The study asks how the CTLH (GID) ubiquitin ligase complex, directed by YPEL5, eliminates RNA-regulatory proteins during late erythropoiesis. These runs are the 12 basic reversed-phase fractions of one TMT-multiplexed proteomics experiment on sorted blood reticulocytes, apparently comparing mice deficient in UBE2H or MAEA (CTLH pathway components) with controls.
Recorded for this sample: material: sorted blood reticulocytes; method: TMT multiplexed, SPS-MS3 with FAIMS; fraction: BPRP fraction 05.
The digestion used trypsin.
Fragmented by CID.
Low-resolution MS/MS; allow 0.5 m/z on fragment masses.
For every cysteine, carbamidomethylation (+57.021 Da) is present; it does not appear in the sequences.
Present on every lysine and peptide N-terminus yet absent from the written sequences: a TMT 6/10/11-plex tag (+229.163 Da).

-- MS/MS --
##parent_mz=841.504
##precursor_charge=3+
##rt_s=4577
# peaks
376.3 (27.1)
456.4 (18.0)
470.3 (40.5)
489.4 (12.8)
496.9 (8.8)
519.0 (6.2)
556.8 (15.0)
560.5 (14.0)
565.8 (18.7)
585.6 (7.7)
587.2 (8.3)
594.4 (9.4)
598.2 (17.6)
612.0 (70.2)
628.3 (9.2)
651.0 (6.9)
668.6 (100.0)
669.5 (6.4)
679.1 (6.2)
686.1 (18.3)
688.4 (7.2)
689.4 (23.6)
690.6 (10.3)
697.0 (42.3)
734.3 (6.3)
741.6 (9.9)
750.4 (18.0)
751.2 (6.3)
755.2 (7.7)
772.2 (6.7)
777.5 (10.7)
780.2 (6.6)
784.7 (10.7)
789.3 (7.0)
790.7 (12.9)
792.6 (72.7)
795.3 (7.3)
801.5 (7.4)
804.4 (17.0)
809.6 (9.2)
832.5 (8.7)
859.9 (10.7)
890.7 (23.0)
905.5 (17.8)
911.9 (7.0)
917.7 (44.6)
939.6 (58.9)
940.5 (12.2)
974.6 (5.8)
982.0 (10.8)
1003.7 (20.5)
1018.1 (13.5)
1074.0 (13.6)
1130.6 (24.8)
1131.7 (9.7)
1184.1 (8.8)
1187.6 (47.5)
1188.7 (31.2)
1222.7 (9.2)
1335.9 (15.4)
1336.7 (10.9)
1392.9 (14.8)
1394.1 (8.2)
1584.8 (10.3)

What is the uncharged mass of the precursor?
(m/z − 1.00728) × 3 = 2521.490 Da.

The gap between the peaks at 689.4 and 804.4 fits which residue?
The gap equals 115.0 and corresponds to aspartate (D), which has a residue mass of 115.0.

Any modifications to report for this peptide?
No, none to report.

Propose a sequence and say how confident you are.
- KVGPVPWLGPQTDEAIK [0.99]

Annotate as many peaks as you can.
376.3 → y1
489.4 → y2
560.5 → y3
689.4 → y4
804.4 → y5
905.5 → y6
1130.6 → y8
565.8 → y8++
1187.6 → y9
594.4 → y9++
651.0 → y10++
792.6 → y12++
890.7 → y14++
939.6 → b5
470.3 → b5++
519.0 → b6++
1222.7 → b7
612.0 → b7++
1335.9 → b8
668.6 → b8++
1392.9 → b9
697.0 → b9++
809.6 → b11++
859.9 → b12++
917.7 → b13++
982.0 → b14++
1074.0 → b16++
556.8 → y8-H2O++
940.5 → b5 13C
1131.7 → y8 13C
1188.7 → y9 13C
1336.7 → b8 13C
1394.1 → b9 13C

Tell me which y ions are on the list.
y1, y2, y3, y4, y5, y6, y8, y9, y10, y12 and y14.